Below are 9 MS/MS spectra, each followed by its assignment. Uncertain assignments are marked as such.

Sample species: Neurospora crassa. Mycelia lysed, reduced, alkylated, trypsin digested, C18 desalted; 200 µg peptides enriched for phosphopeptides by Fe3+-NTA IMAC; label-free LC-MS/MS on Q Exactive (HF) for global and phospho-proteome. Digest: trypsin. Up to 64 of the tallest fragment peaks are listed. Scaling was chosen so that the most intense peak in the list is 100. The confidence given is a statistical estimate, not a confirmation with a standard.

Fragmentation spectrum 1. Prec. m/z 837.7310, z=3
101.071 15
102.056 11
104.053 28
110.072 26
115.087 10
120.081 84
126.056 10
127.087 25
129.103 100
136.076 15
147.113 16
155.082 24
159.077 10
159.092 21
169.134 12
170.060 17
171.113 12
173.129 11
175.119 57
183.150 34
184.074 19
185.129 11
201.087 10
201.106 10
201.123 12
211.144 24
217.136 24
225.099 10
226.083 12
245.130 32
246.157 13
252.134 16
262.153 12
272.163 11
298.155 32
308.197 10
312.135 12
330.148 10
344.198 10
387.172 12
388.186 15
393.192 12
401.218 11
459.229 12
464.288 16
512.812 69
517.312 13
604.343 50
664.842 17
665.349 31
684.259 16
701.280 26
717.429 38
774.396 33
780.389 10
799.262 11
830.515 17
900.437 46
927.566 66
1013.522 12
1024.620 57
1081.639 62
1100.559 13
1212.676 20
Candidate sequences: {"WKPFVGVGAENQSIGS(ph)PNGLMSR": "90%"}
Labelled peaks:
imm(Q): 101.071
imm(E): 102.056
imm(M): 104.053
imm(F): 120.081
imm(W): 159.092
y1: 175.119
y4-NH3++: 245.130
y2: 262.153
b2-NH3: 298.155
int(PFV): 344.198
y3: 393.192
int(PFVG): 401.218
y7: 774.396
y9-H3PO4: 900.437
y10-H3PO4: 1013.522
y11-H3PO4: 1100.559
Looks chimeric with: TGS(ph)SSGNQPMTGLMGPPLLSASALR [z=3] - b2 159.077, y5 517.312, y6 604.343, y7 717.429, b8 799.262, y8 830.515, y9 927.566, y10 1024.620, y11 1081.639, y12 1212.676

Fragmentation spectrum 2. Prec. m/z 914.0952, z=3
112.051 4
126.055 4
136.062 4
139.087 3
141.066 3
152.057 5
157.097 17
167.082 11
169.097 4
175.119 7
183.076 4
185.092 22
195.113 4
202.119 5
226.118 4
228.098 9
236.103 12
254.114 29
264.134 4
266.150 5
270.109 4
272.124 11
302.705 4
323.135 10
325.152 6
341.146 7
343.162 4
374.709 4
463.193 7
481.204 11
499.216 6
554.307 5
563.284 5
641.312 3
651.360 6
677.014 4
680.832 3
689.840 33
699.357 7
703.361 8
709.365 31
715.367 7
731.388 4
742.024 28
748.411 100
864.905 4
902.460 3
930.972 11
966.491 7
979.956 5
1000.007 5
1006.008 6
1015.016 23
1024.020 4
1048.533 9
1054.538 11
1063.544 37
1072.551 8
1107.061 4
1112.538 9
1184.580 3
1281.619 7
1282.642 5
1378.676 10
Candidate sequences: {"ASSPSSPPAGGSTGVSSARPSS(ph)PPPPGGAR": "50%", "ASSPSSPPAGGSTGVSSARPS(ph)SPPPPGGAR": "10%", "ASSPSSPPAGGSTGVS(ph)SARPSSPPPPGGAR": "10%", "ASSPSSPPAGGSTGVSS(ph)ARPSSPPPPGGAR": "10%"}
The doubt is over which residue is modified.
Labelled peaks, taking the likeliest candidate:
b2-H2O: 141.066
y1: 175.119
int(PAG): 226.118
b3-H2O: 228.098
int(SSP-H2O): 254.114
int(PPA): 266.150
int(SSP): 272.124
b4-H2O: 325.152
b4: 343.162
y8++: 374.709
b6-H2O: 499.216
y6: 554.307
y7: 651.360
y8-NH3: 731.388
y8: 748.411
y20-H3PO4++: 902.460
y21-H3PO4++: 930.972
y22-H3PO4++: 966.491
y21++: 979.956
y23-H3PO4++: 1015.016
y24-H3PO4++: 1063.544
y25-H3PO4++: 1107.061
y24++: 1112.538

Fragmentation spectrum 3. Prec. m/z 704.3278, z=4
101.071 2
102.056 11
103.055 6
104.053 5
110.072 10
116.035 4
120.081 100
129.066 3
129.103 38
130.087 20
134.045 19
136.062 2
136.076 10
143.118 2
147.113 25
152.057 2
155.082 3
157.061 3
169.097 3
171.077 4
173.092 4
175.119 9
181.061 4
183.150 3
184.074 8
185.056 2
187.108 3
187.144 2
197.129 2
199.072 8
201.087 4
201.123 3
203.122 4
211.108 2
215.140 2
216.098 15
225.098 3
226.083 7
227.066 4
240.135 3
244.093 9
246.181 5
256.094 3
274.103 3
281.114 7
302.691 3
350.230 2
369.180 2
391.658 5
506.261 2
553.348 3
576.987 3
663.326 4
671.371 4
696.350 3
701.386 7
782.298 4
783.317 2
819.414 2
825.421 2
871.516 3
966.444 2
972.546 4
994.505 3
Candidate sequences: {"NEDGTLVHRYSGGAS(ph)SMTGDRPVTVK": "30%", "NEDGTLVHRYSGGASS(ph)MTGDRPVTVK": "25%", "NEDGTLVHRYS(ph)GGASSMTGDRPVTVK": "15%", "NEDGTLVHRY(ph)SGGASSMTGDRPVTVK": "10%"}
The doubt is over which residue is modified.
Labelled peaks, taking the likeliest candidate:
imm(E): 102.056
imm(M): 104.053
imm(H): 110.072
y1-H2O: 129.103
y1-NH3: 130.087
imm(Y): 136.076
y1: 147.113
y4-NH3++: 215.140
a2: 216.098
b2-H2O: 226.083
b2-NH3: 227.066
b2: 244.093
y2: 246.181
int(DGT-H2O): 256.094
int(DGT): 274.103
y6++: 350.230
y18-NH3++: 966.444
y9: 972.546

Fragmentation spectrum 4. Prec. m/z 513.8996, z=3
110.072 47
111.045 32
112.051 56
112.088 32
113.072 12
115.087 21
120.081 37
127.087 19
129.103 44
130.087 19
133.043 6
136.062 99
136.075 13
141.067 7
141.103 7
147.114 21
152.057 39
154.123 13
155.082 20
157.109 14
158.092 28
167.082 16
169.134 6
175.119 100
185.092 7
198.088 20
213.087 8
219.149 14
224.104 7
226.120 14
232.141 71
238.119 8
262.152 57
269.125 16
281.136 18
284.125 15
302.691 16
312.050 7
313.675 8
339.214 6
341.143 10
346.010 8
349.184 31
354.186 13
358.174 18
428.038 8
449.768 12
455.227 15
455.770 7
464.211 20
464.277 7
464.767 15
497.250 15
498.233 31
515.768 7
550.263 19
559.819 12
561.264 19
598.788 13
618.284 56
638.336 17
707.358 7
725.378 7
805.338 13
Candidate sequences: {"RLS(ph)AGGNSVGPDSSR": "95%"}
Labelled peaks:
imm(R-NH3): 112.088
b2-NH3++: 127.087
y1-H2O: 157.109
y1-NH3: 158.092
y1: 175.119
y2: 262.152
y5++: 281.136
b3-H3PO4: 339.214
y3: 349.184
int(GNSV): 358.174
y4: 464.211
y5: 561.264
y6: 618.284
b7-H3PO4: 638.336
b8-H2O: 805.338

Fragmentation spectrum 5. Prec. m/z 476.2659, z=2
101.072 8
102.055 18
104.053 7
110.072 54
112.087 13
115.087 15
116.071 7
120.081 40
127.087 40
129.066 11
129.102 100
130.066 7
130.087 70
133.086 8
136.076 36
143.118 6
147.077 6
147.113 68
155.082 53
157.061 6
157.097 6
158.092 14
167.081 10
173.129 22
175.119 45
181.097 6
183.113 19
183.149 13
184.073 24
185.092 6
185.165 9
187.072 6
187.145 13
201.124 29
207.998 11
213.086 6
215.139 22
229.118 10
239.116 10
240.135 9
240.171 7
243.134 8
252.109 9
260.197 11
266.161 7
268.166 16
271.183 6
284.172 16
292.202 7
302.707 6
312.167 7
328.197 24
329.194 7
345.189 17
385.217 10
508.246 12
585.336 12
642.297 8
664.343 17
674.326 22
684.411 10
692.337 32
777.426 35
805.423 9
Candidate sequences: {"TSRYPSLK": "99%"}
Labelled peaks:
imm(R-NH3): 112.087
y1-H2O: 129.102
y1-NH3: 130.087
imm(Y): 136.076
y1: 147.113
y2: 260.197
b3: 345.189
a6: 664.343
b6-H2O: 674.326
b6: 692.337
a7: 777.426
b7: 805.423

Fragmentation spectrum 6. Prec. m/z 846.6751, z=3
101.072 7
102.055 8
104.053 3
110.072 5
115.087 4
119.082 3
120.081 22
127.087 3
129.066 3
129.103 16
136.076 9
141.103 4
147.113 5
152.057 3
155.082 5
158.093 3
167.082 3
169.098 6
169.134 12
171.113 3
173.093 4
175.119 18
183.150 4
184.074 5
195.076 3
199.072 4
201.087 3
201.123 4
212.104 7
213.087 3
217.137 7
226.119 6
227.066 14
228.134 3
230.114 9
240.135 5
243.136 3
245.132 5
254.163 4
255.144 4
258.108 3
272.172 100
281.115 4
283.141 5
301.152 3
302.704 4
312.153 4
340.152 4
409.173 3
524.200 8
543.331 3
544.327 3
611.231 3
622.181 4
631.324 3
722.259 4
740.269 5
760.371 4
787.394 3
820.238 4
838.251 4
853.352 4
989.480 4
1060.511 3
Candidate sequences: {"(ac)-S(ph)DIS(ph)DSELEATQATQEMLDPR": "60%", "(ac)-S(ph)DISDS(ph)ELEATQATQEMLDPR": "20%", "(ac)-S(ph)DISDSELEAT(ph)QATQEMLDPR": "15%"}
The doubt is over which residue is modified.
Labelled peaks, taking the likeliest candidate:
imm(Q): 101.072
imm(E): 102.055
imm(M): 104.053
y1-NH3: 158.093
y1: 175.119
b2-H3PO4: 227.066
y2-H2O: 254.163
y2-NH3: 255.144
y2: 272.172
int(ATQ-H2O): 283.141
int(ATQ): 301.152
b3-H3PO4: 340.152
b5-H3PO4: 622.181
y5: 631.324
y6: 760.371
b7-H3PO4: 838.251
y8: 989.480
y9: 1060.511

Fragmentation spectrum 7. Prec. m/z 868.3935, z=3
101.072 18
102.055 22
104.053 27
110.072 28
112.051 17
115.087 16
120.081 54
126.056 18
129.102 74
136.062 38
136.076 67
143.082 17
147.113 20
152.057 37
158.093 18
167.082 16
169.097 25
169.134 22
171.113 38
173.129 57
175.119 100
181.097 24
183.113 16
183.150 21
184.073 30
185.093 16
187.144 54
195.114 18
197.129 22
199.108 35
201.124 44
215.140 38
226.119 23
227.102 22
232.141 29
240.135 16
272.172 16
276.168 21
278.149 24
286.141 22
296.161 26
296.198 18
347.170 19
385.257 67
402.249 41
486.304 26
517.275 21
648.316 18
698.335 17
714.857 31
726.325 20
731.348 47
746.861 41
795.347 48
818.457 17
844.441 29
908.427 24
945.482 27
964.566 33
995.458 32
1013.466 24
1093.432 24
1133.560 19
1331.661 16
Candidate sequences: {"SIS(ph)PSHTGYTPPTSTTLM(ox)MDNLR": "45%", "SISPS(ph)HTGYTPPTSTTLM(ox)MDNLR": "25%", "SISPSHT(ph)GYTPPTSTTLM(ox)MDNLR": "10%", "SISPSHTGYT(ph)PPTSTTLM(ox)MDNLR": "5%"}
The doubt is over which residue is modified.
Labelled peaks, taking the likeliest candidate:
imm(M): 104.053
imm(H): 110.072
imm(Y): 136.076
y1-NH3: 158.093
a2: 173.129
y1: 175.119
b2-H2O: 183.113
b2: 201.124
int(TPP-H2O): 278.149
int(PTS): 286.141
int(TPP): 296.161
y3: 402.249
y4: 517.275
y5: 648.316
y12++: 698.335
y6-CH4SO: 731.348
y13++: 746.861
y6: 795.347
y7-CH4SO: 844.441
y7: 908.427
y8-CH4SO: 945.482
b10-H3PO4: 1013.466
b10-H2O: 1093.432
y10-CH4SO: 1133.560
y12-CH4SO: 1331.661

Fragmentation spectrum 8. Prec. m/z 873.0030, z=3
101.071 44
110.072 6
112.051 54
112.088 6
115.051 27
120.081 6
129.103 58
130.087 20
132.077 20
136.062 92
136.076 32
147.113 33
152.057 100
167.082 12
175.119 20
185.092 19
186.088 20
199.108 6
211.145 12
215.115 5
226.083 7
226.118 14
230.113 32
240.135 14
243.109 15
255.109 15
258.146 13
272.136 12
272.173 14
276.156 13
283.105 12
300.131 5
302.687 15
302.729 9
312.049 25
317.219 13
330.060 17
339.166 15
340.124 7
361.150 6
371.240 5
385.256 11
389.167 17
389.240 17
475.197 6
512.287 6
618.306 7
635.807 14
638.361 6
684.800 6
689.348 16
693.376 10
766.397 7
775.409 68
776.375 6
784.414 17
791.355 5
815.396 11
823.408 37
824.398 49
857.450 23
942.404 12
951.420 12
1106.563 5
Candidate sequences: {"GGQGGYTSDMQS(ph)PGRSS(ph)DAGGDLEK": "35%", "GGQGGYTSDMQS(ph)PGRS(ph)SDAGGDLEK": "30%"}
The doubt is over which residue is modified.
Labelled peaks, taking the likeliest candidate:
imm(Q): 101.071
imm(R-NH3): 112.088
b2: 115.051
y1-H2O: 129.103
y1-NH3: 130.087
imm(Y): 136.076
y1: 147.113
int(AGG): 186.088
a3: 215.115
b3-NH3: 226.083
b3: 243.109
y2-H2O: 258.146
a4: 272.136
y2: 276.156
b4-NH3: 283.105
b4: 300.131
b5-NH3: 340.124
y3: 389.240
y6: 618.306
y13-H3PO4++: 635.807
y13++: 684.800
y7: 689.348

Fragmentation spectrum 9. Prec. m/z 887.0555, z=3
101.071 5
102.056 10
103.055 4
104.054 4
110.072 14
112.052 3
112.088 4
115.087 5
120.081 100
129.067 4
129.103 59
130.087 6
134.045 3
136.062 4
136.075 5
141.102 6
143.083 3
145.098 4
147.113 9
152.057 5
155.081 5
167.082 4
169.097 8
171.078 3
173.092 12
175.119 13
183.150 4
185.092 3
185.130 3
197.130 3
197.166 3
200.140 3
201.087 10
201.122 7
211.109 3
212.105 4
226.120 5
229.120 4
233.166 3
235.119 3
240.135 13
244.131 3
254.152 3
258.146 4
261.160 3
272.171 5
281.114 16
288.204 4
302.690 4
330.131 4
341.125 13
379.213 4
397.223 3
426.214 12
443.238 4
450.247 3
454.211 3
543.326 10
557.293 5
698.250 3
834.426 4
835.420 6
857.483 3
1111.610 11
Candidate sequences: {"KLMAATQEES(ph)DEEMEDAKPNGKK": "40%", "KLMAAT(ph)QEESDEEMEDAKPNGKK": "20%"}
The doubt is over which residue is modified.
Labelled peaks, taking the likeliest candidate:
imm(Q): 101.071
imm(E): 102.056
imm(M): 104.054
y1-H2O: 129.103
y1-NH3: 130.087
y1: 147.113
y5++: 272.171
y5: 543.326
y8: 857.483